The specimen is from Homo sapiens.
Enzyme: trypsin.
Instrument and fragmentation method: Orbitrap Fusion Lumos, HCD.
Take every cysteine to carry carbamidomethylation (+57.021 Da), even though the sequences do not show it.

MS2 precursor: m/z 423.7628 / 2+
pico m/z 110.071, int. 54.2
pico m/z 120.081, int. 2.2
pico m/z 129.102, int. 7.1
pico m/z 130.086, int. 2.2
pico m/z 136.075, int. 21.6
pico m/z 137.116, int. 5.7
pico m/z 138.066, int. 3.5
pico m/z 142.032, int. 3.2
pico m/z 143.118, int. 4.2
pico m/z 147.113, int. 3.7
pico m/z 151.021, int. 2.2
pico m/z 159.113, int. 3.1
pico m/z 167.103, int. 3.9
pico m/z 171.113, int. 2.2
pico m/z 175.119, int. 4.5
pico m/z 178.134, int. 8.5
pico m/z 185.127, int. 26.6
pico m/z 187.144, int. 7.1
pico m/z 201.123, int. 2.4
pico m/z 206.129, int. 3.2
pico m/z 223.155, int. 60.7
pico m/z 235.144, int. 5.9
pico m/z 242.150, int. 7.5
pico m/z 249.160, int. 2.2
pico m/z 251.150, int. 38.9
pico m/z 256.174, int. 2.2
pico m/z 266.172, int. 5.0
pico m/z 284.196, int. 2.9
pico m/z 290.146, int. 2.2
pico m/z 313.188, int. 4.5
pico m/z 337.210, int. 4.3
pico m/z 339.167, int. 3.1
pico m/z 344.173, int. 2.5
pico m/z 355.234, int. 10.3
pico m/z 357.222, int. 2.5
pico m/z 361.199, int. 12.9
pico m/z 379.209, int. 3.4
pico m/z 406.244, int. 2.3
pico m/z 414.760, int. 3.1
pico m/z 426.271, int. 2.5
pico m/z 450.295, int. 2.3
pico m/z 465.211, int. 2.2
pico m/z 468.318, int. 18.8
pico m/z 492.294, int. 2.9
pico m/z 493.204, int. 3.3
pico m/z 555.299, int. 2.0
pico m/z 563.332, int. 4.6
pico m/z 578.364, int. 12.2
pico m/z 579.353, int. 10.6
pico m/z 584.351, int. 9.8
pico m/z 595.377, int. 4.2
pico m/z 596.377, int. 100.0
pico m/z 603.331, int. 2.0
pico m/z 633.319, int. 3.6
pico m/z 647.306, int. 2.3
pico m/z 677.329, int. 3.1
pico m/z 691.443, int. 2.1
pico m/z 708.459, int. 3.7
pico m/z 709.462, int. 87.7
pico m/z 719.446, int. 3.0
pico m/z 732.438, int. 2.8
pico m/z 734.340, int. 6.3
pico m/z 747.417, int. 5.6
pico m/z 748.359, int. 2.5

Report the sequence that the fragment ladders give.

A precursor at m/z 423.7628 with charge 2+ means a neutral mass of 845.511 Da.

y fragments, read from the C-terminus, starting with one water and one proton (19.018):
y1 185.127: +166.109 = R(+10.01)
y2 284.196: +99.069 = V
y3 355.234: +71.038 = A
y4 468.318: +113.084 = L/I
y5 596.377: +128.059 = Q
y6 709.462: +113.085 = L/I
From the last y ion to the intact peptide (MH+): 137.06 = H

b ions read from the N-terminal end; the starting point is a proton (1.007):
b2 251.150: +250.143 = maybe H + L/I; order not shown
b3 379.209: +128.059 = Q
b4 492.294: +113.085 = L/I
b5 563.332: +71.038 = A
From: last b ion; to: whole peptide (MH+ - H2O); difference: 265.18 = a gap that this step does not resolve

Answer: the peptide is HLQLAVR(+10), with calculated mass 845.511 Da. Telling L from I takes more than these masses.

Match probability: 99%
Interpreted peaks:
* 185.13 = y1
* 284.20 = y2
* 355.23 = y3
* 468.32 = y4
* 596.38 = y5
* 709.46 = y6
* 251.15 = b2
* 379.21 = b3
* 492.29 = b4
* 563.33 = b5
* 579.35 = y5-NH3
* 361.20 = b3-H2O
* 223.16 = a2
* 414.76 = prec-H2O++
* 143.12 = internal-AV-CO
* 171.11 = internal-AV
* 242.15 = internal-LQ
* 313.19 = internal-QLA
* 426.27 = internal-LQLA
* 110.07 = imm(H)